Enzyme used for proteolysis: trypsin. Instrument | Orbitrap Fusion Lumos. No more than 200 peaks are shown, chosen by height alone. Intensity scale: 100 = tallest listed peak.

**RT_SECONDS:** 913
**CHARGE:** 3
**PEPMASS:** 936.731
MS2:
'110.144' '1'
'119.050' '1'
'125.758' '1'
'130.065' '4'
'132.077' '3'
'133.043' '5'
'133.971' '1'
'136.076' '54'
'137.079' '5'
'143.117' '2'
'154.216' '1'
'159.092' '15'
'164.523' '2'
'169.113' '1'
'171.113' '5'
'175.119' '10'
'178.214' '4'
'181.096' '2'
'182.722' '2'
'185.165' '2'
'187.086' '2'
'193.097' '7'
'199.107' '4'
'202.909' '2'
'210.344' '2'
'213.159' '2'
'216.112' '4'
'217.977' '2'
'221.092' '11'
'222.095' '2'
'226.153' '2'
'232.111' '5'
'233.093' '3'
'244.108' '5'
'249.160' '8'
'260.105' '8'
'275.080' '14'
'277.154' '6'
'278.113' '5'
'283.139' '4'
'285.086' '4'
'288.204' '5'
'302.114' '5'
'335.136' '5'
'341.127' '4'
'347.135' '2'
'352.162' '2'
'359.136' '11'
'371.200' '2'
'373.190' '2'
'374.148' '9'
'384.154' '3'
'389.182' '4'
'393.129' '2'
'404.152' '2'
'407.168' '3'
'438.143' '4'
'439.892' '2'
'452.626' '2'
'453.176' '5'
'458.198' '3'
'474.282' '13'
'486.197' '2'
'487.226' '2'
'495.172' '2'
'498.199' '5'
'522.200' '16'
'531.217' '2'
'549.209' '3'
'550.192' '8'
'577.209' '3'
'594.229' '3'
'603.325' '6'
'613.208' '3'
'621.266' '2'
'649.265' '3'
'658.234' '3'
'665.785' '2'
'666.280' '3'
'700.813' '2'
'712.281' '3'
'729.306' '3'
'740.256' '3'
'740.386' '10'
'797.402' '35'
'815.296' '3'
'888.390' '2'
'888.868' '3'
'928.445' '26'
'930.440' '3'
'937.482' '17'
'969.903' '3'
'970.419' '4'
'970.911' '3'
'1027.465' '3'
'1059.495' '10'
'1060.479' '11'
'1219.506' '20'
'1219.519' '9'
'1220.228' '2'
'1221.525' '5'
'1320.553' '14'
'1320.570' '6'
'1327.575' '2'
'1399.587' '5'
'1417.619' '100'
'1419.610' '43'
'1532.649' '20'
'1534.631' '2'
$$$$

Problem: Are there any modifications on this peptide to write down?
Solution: The answer is yes: carbamidomethylation on C5 and carbamidomethylation on C14.

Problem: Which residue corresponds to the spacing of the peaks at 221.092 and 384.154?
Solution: They sit 163.062 apart, and that matches tyrosine (Y) (residue mass 163.063).

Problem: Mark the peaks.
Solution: y(1) +R (175.119); y(2) +I (288.204); y(3) +W (474.282); y(4) +E (603.325); y(5) +H (740.386); y(6) +G (797.402); y(7) +M (928.445); y(8) +M (1059.495); y(9) +C[Carbamidomethyl] (1219.519); y(10) +T (1320.570); y(11) +P (1417.619); y(12) +D (1532.649); y(14)++ +GW (888.390); y(15)++ +Y (969.903); b(2) +YG (221.092); b(3) +Y (384.154); b(4) +N (498.199); b(5) +C[Carbamidomethyl] (658.234); y(11)-H2O (1399.587); a(2) (193.097); int. PT-CO (171.113); int. PT-H2O (181.096); int. VI-CO (185.165); int. PT (199.107); int. VI (213.159); int. GW-CO (216.112); int. C[Carbamidomethyl]V-CO (232.111); int. GW (244.108); int. IY-CO (249.160); int. C[Carbamidomethyl]V (260.105); int. NC[Carbamidomethyl] (275.080); int. IY (277.154); int. YN (278.113); int. WD (302.114); int. GYN (335.136); int. GWD (359.136); int. C[Carbamidomethyl]VI (373.190); int. NC[Carbamidomethyl]V (374.148); int. TC[Carbamidomethyl]M (393.129); int. YNC[Carbamidomethyl] (438.143); int. YGWD (522.200); C(cam) immonium (133.043); Y immonium (136.076); W immonium (159.092); Y immonium isotope (137.079); b(2) isotope (222.095)

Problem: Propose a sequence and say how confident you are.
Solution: YGYNC[Carbamidomethyl]VIYGWDPTC[Carbamidomethyl]MMGHEWIR (99%)

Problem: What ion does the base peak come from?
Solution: The ion at m/z 1417.619 is y(11), corresponding to the last 11 residues (PTCMMGHEWIR), charge 1+.

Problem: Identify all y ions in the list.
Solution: y1, y2, y3, y4, y5, y6, y7, y8, y9, y10, y11, y12, y14 and y15.